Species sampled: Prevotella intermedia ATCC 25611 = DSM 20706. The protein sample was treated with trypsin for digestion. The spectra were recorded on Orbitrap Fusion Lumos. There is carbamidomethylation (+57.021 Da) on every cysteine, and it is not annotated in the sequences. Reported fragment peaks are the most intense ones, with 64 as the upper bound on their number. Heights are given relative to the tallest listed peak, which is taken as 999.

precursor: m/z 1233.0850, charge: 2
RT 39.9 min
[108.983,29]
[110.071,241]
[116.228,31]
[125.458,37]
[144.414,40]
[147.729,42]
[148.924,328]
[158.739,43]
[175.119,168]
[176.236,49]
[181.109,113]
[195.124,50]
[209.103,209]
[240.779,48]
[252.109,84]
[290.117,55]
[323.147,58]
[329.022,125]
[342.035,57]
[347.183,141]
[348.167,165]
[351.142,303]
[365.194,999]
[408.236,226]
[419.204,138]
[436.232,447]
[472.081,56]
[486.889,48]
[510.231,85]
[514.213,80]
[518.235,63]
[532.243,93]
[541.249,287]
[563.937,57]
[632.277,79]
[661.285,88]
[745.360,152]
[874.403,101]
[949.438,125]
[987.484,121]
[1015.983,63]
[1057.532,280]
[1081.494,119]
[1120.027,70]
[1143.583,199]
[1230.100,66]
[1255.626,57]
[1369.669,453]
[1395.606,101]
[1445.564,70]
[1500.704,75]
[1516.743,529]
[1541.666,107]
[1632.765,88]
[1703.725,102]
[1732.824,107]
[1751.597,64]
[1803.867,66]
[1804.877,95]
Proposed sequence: LNHAPEATDFPEGVIELNNNDR
Estimated probability: 99%
Modified residues: none
Error: -2.6 ppm
Bonds covered: 13 of 21
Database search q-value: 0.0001
Ions assigned: 365.194 b3, 1516.743 y13, 1369.669 y12, 436.232 b4, 110.071 H immonium, 408.236 a4, 209.103 int HA, 1143.583 y10, 175.119 y1, 348.167 b3-NH3, 745.360 y6, 347.183 b3-H2O, 419.204 b4-NH3, 949.438 b9, 987.484 y8, 181.109 int HA-CO, 1732.824 y15, 874.403 y7, 1804.877 y16 isotope, 661.285 int PEATDF, 252.109 int NH, 514.213 int PEATD, 632.277 y5, 1803.867 y16, 518.235 y4, 323.147 int NHA